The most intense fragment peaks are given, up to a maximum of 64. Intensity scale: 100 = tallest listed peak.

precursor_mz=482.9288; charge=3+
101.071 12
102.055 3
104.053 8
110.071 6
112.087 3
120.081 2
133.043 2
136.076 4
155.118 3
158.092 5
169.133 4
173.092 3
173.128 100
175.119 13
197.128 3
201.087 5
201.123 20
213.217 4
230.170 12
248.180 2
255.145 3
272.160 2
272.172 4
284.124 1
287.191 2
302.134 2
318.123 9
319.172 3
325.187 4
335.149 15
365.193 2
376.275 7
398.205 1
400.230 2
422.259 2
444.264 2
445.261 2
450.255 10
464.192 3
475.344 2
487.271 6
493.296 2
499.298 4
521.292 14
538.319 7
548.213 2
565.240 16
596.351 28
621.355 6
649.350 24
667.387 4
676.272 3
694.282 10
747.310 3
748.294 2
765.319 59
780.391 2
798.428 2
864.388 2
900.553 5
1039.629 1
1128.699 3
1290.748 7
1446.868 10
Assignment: [TMT6plex]-GYAQMAPVQPR
Estimated confidence: 0.99
Modified residues: a TMT 6/10/11-plex tag on the N-terminus
Error: -0.4 ppm
Bond coverage: 10 of 10
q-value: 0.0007
Order taken from the database: none
Explained peaks:
| m/z | ion |
|---|---|
| 101.071 | imm Q |
| 104.053 | imm M |
| 112.087 | imm R-NH3 |
| 136.076 | imm Y |
| 158.092 | y1-NH3 |
| 175.119 | y1 |
| 230.170 | cleaved tag |
| 255.145 | y2-NH3 |
| 272.172 | y2 |
| 287.191 | b1 |
| 325.187 | internal PVQ |
| 400.230 | y3 |
| 422.259 | a2 |
| 450.255 | b2 |
| 493.296 | a3 |
| 499.298 | y4 |
| 521.292 | b3 |
| 596.351 | y5 |
| 621.355 | a4 |
| 649.350 | b4 |
| 667.387 | y6 |
| 780.391 | b5 |
| 798.428 | y7 |

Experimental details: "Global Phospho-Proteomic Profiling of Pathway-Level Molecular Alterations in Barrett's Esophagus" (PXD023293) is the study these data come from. Organism of origin: Homo sapiens. Sample conditions: material: esophageal biopsy; multiplexed: Barrett's esophagus, paired adjacent normal and non-Barrett's control biopsies. The proteins underwent trypsin digestion. Tandem mass spectra were obtained on Q Exactive HF-X. Fragment m/z values are singly charged equivalents where a charge could be assigned, and as recorded otherwise.